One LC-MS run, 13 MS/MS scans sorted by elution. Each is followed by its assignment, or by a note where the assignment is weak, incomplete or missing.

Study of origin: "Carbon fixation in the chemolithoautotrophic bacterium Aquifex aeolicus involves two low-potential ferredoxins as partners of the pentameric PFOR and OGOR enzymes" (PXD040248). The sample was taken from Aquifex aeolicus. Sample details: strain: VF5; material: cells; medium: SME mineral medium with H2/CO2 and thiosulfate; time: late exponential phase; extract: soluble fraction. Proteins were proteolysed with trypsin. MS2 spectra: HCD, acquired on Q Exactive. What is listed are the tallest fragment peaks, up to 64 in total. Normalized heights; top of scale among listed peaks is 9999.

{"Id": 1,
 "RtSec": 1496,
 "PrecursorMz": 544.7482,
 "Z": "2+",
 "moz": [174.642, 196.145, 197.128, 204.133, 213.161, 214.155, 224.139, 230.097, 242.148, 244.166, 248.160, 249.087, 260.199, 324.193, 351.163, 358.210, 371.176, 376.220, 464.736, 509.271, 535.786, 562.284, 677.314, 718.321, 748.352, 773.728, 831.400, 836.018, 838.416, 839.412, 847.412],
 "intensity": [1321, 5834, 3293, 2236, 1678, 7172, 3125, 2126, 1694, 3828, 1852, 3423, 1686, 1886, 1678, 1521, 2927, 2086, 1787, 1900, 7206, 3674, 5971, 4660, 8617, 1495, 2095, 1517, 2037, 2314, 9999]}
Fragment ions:
y2 +PK: 244.166
y3 +N: 358.210
y6 +C(+71.04)GE: 718.321
y7 +L: 831.400
y8 2+ +P: 464.736
b3 +C(+57.02)PL: 371.176
a2: 230.097
Best hit: C(+57.02)PLC(+71.04)GENPK
Reliability: medium
Alternative assignments: none

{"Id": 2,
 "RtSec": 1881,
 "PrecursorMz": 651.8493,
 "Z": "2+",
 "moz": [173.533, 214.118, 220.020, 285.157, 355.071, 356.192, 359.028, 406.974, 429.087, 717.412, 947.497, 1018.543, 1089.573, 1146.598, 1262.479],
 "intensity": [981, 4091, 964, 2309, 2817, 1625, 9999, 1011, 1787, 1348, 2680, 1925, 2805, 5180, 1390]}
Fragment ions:
y6: 717.412
y8 +TE: 947.497
y9 +A: 1018.543
y10 +A: 1089.573
y11 +G: 1146.598
b2 +(+57.02)-VG: 214.118
b3 +A: 285.157
b4 +A: 356.192
Best hit: (+57.02)-VGAATEAELKEK
Reliability: low
Alternative assignments: none

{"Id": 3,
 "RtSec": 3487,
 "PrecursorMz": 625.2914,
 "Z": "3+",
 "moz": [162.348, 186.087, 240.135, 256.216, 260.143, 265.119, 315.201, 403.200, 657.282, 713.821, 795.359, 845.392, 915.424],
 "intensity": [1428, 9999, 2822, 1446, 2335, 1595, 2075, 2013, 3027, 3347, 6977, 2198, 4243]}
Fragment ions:
y3 +PAK: 315.201
y11 2+: 657.282
y12 2+ +L: 713.821
y13 2+ +Y: 795.359
b2 +AN: 186.087
Best hit: ANVYLM(+57.02)SHPEEAC(+57.02)PAK
Reliability: very low
Alternative assignments: ANVYLMSH(+57.02)PEEAC(+57.02)PAK - very low; ANVYLMSHPE(+57.02)EAC(+57.02)PAK - very low; ANVYLMSHPEE(+57.02)AC(+57.02)PAK - very low
These differ only in where the modification sits.

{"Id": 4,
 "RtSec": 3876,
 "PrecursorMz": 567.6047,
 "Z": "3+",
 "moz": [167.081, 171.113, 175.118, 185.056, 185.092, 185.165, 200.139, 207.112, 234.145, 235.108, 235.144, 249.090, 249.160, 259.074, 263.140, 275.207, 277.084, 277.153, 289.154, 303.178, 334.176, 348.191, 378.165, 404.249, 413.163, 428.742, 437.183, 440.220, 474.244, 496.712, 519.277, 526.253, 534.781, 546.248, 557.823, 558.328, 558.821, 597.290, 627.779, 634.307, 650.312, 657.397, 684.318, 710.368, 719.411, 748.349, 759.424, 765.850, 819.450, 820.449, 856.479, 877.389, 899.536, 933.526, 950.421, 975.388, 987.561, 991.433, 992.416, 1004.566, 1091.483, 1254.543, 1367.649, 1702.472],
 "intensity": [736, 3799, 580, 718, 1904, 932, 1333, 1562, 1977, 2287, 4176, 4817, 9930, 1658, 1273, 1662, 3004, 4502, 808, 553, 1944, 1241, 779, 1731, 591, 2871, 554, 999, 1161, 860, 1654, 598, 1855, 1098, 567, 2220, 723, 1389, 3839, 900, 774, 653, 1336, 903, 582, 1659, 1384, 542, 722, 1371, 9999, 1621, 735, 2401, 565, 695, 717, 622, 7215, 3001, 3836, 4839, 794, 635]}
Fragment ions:
y2 +KK: 275.207
y3 +E: 404.249
y4 +N(+0.98): 519.277
y5 +D: 634.307
y6 +N: 748.349
y7 +E: 877.389
y8 +D: 992.416
y8 2+: 496.712
y9 +V: 1091.483
y9 2+: 546.248
y10 +Y: 1254.543
y10 2+: 627.779
y11 2+ +I: 684.318
y12 2+ +Y: 765.850
b2 +VA: 171.113
b3 +Y: 334.176
y8-NH3: 975.388
internal-AYI: 348.191
internal-YVD: 378.165
internal-YIY: 440.220
Best hit: VAYIYVDENDN(+0.98)EKK
Reliability: high
Alternative assignments: none
Explained intensity: 34%

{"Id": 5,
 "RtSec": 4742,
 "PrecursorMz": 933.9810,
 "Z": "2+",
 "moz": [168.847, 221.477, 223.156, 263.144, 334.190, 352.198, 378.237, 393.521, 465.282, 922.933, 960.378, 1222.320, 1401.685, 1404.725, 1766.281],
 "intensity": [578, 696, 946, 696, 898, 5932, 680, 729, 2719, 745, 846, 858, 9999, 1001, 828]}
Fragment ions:
y12: 1401.685
b3 +ITH: 352.198
b4 +I: 465.282
b3-H2O: 334.190
Best hit: ITHIPTGIVVQC(+57.02)QDER as its M+1 isotope
Reliability: low
Alternative assignments: none

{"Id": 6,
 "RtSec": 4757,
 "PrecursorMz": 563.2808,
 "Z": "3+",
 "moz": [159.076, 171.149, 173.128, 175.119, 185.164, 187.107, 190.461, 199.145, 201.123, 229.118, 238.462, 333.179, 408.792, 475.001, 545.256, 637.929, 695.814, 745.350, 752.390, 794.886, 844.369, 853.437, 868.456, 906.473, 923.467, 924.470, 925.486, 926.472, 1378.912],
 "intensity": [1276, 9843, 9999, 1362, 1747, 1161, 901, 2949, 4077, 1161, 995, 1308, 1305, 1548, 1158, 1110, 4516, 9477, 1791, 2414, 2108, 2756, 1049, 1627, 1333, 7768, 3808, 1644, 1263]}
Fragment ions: -
Best hit: no peptide assigned

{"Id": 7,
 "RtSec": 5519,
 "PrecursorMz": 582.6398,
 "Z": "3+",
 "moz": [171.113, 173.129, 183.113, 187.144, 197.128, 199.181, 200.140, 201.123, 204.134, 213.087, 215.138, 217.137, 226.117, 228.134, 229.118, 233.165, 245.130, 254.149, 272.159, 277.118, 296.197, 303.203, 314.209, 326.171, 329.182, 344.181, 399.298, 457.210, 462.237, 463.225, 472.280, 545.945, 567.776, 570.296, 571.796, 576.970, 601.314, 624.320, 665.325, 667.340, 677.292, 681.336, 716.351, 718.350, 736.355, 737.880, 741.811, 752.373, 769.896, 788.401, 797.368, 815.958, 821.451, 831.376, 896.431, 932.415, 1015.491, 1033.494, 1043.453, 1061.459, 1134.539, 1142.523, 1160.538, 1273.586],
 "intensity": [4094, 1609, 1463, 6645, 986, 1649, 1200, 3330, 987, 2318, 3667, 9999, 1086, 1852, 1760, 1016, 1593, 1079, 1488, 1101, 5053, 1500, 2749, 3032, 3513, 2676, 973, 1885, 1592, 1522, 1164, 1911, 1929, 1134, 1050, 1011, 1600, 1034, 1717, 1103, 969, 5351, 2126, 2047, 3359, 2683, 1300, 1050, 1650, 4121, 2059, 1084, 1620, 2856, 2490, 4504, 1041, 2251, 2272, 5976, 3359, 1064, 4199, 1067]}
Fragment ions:
y6: 797.368
y7 +V: 896.431
y8 +H: 1033.494
y9 +T: 1134.539
y9 2+: 567.776
y10 2+ +I: 624.320
y11 2+ +N: 681.336
y12 2+ +I: 737.880
y13 2+ +T: 788.401
b2 +GI: 171.113
b3 +T: 272.159
y2-H2O: 200.140
y2-NH3: 201.123
y8-H2O: 1015.491
b3-H2O: 254.149
prec-NH3 3+: 576.970
internal-TIN: 329.182
Best hit: GITINITHVE(+57.02)YETAK
Reliability: low
Alternative assignments: GITINITHVEYE(+57.02)TAK - very low
These differ only in where the modification sits.

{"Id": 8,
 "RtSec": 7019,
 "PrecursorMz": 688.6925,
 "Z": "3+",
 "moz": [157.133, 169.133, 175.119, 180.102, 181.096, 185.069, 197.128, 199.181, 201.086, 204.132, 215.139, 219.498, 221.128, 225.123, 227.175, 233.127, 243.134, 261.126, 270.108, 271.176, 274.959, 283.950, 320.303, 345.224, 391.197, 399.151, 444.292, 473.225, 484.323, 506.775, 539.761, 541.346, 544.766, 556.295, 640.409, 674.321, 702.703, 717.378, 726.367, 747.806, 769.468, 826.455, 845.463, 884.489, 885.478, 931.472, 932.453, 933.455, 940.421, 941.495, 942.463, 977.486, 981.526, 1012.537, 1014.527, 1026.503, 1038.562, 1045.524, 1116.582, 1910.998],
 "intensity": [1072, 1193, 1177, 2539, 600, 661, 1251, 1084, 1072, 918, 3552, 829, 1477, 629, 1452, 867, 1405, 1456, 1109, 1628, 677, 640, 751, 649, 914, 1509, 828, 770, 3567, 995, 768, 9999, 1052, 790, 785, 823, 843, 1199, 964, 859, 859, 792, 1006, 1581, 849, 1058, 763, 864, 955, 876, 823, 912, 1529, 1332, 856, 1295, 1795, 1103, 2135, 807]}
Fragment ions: -
Best hit: none found

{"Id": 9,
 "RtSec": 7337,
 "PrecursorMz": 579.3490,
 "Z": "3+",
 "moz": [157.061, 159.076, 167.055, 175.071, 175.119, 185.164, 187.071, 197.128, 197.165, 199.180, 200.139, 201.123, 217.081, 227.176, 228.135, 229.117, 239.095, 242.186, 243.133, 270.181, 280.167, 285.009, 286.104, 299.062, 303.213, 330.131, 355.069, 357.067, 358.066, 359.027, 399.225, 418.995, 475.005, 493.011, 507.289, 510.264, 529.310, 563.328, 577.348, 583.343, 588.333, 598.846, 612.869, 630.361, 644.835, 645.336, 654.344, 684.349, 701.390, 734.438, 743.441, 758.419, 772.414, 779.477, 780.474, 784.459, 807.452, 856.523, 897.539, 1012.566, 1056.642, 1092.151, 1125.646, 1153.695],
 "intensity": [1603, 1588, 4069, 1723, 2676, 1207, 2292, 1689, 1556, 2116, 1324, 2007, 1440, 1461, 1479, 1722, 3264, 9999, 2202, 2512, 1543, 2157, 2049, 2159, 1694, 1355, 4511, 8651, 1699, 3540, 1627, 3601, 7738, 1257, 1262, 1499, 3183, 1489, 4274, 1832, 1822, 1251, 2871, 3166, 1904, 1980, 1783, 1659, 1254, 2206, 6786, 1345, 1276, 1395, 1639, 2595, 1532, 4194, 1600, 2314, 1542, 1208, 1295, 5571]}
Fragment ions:
y1 +R: 175.119
y2 +K: 303.213
y4 +PE: 529.310
y5 +T: 630.361
y6 +L: 743.441
y7 +I: 856.523
y9 +SL: 1056.642
y10 +P: 1153.695
y10 2+: 577.348
y11 2+ +A: 612.869
b2 +(+57.02)-LV: 270.181
b3 +E: 399.225
b5 +IA: 583.343
a2: 242.186
Best hit: (+57.02)-LVEIAPSLILTPEKR
Reliability: low
Alternative assignments: none

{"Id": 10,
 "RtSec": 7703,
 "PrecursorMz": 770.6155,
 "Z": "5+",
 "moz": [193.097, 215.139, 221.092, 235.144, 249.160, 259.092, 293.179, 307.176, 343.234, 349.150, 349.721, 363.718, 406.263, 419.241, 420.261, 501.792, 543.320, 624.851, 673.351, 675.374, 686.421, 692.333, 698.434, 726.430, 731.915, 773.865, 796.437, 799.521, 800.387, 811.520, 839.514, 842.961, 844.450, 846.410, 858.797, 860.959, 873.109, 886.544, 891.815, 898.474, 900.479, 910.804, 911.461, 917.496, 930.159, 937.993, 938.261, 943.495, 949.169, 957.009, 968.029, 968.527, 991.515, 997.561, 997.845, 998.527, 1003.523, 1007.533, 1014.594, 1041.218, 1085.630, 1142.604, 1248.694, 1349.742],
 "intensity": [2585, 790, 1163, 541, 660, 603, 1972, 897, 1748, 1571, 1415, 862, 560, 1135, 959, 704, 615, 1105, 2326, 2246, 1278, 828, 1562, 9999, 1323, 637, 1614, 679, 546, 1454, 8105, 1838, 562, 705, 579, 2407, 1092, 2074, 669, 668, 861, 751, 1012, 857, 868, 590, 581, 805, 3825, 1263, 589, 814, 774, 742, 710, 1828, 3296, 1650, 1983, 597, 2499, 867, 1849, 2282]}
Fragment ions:
y3 +PVK: 343.234
y6 +TNK: 686.421
y9 +QSL: 1014.594
y10 +A: 1085.630
y10 2+: 543.320
y11 +Y: 1248.694
y11 2+: 624.851
y12 +T: 1349.742
y12 2+: 675.374
y13 2+ +I: 731.915
y14 2+ +E: 796.437
y15 2+ +E: 860.959
y16 2+ +L: 917.496
y17 2+ +T: 968.029
y23 3+: 858.797
y24 3+ +V: 891.815
y25 3+ +D: 930.159
y26 3+ +G: 949.169
y27 3+ +Y: 1003.523
y28 3+ +I: 1041.218
b3 +VYR: 419.241
b5 2+ +PP: 307.176
b6 +I: 726.430
b6 2+: 363.718
b7 +I: 839.514
b7 2+: 420.261
b8 2+ +Y: 501.792
b15 2+: 842.961
b17 2+ +PM: 957.009
b18 2+ +T: 1007.533
y9-NH3: 997.561
b18-H2O 2+: 998.527
a2: 235.144
a6: 698.434
a7: 811.520
internal-YG-CO: 193.097
internal-TL: 215.139
internal-YG: 221.092
internal-EE: 259.092
y17 2+ iso1: 968.527
Best hit: VYRPPIIYGDVSRPAPMTLEEITYAQSLTNKPVK as its M+2 isotope
Reliability: high
Alternative assignments: none
Explained intensity: 76%

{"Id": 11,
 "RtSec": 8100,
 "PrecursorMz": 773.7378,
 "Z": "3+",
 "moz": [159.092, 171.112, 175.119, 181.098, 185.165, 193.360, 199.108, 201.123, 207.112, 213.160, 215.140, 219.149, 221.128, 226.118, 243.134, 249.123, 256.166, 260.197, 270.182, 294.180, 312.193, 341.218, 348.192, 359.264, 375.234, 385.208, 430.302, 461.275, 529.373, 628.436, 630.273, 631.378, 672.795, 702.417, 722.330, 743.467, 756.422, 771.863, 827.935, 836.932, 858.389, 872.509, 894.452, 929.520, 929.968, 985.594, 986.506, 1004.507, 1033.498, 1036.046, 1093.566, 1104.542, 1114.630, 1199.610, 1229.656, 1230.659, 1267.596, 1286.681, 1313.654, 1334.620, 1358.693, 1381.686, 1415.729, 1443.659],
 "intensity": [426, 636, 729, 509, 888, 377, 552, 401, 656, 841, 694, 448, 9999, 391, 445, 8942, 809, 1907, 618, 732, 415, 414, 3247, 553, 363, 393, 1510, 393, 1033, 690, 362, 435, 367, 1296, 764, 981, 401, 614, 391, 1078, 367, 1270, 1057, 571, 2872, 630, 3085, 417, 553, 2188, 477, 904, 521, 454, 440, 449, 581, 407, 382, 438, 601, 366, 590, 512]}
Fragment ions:
y2 +LK: 260.197
y3 +V: 359.264
y4 +A: 430.302
y5 +V: 529.373
y6 +V: 628.436
y7 +D: 743.467
y8 +E: 872.509
y9 +L: 985.594
y10 +E: 1114.630
y11 +D(+57.02): 1286.681
y12 +E: 1415.729
y14 2+ +EK: 836.932
y15 2+ +D: 894.452
y16 2+ +A: 929.968
y17 2+ +L: 986.506
y18 2+ +V: 1036.046
b2 +TF: 249.123
b3 +V: 348.192
b4 +L: 461.275
b11: 1334.620
y14-H2O 2+: 827.935
a2: 221.128
internal-VA: 171.112
internal-VL-CO: 185.165
internal-VL: 213.160
internal-EL-CO: 215.140
internal-EL: 243.134
internal-VVA: 270.182
internal-DVVA: 385.208
Best hit: TFVLADEKED(+57.02)ELEDVVAVLK
Reliability: low
Alternative assignments: TFVLADEKE(+57.02)DELEDVVAVLK - very low; TFVLADE(+57.02)KEDELEDVVAVLK - very low
These differ only in where the modification sits.

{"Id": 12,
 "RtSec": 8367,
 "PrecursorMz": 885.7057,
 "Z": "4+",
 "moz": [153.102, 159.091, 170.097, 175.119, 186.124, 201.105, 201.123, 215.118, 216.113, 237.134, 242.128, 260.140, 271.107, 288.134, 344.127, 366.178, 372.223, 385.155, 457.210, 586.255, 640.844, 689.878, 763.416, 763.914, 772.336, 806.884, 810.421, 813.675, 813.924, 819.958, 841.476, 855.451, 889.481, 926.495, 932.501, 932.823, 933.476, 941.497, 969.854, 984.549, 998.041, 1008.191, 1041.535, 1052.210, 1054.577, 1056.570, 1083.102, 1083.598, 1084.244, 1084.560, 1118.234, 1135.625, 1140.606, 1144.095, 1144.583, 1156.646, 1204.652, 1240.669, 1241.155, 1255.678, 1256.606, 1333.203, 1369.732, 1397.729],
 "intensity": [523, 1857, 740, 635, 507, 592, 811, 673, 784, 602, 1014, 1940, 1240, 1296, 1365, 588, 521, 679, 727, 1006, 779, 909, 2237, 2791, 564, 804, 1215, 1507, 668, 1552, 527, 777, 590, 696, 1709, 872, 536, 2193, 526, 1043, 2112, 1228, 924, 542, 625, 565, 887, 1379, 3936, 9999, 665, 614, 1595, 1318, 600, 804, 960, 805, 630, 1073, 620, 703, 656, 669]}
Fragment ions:
y1 +R: 175.119
y12 2+: 689.878
y13 2+ +F: 763.416
y14 2+ +L: 819.958
y16 2+ +NE: 941.497
y17 2+ +L: 998.041
y18 2+ +I: 1054.577
y19 2+ +G: 1083.102
y20 2+ +D: 1140.606
y21 2+ +K: 1204.652
y23 2+ +WA: 1333.203
y24 2+ +E: 1397.729
y25 3+ +I: 969.854
y26 3+ +D: 1008.191
b2 +WT: 288.134
y16-H2O 2+: 932.501
a2: 260.140
internal-PMD: 344.127
internal-PMDI: 457.210
internal-PMDIE: 586.255
internal-PMDIEW: 772.336
W immonium: 159.091
y13 2+ iso1: 763.914
y19 2+ iso1: 1083.598
Best hit: WTPMDIEWAKDGILNELFVVQARPETVHSR as its M+2 isotope
Reliability: high
Alternative assignments: none
Explained intensity: 42%

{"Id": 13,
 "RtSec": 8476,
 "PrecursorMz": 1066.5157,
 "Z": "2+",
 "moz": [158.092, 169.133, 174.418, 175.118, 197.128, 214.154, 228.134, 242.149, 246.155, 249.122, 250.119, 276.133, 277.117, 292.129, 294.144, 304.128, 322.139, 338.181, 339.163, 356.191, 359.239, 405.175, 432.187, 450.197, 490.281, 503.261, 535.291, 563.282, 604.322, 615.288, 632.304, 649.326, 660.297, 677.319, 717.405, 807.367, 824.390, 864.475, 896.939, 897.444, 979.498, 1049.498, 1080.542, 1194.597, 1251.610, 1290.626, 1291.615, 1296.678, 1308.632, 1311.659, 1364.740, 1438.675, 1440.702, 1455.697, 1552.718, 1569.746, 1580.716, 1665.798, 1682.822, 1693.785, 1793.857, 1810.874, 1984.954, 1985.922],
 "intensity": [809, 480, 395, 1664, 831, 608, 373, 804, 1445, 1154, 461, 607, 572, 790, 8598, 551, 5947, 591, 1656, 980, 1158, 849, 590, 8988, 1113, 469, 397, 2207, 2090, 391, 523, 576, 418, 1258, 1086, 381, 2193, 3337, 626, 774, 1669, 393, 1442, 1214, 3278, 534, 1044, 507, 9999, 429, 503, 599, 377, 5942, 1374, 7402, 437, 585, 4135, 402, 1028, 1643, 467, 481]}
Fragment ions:
y1 +R: 175.118
y2 +A: 246.155
y3 +L: 359.239
y4 +M: 490.281
y5 +N: 604.322
y6 +L: 717.405
y7 +F: 864.475
y8 +D: 979.498
y9 +T: 1080.542
y10 +N: 1194.597
y11 +G: 1251.610
y12 +G: 1308.632
y13 +F: 1455.697
y14 +N: 1569.746
y15 +L: 1682.822
y16 +Q: 1810.874
b2 +(+57.02)-TY: 322.139
b3 +Q: 450.197
b4 +L: 563.282
b5 +N: 677.319
b6 +F: 824.390
y1-NH3: 158.092
y12-H2O: 1290.626
y12-NH3: 1291.615
y13-NH3: 1438.675
y14-NH3: 1552.718
y15-NH3: 1665.798
y16-NH3: 1793.857
y16-H2O 2+: 896.939
b2-H2O: 304.128
b3-H2O: 432.187
b5-NH3: 660.297
b6-NH3: 807.367
a2: 294.144
a5: 649.326
internal-QL-CO: 214.154
internal-LN: 228.134
internal-QL: 242.149
internal-YQ: 292.129
internal-QLN: 356.191
internal-QLNF: 503.261
y16-H2O 2+ iso1: 897.444
Best hit: (+57.02)-TYQLNFGGNTDFLNMLAR
Reliability: low
Alternative assignments: none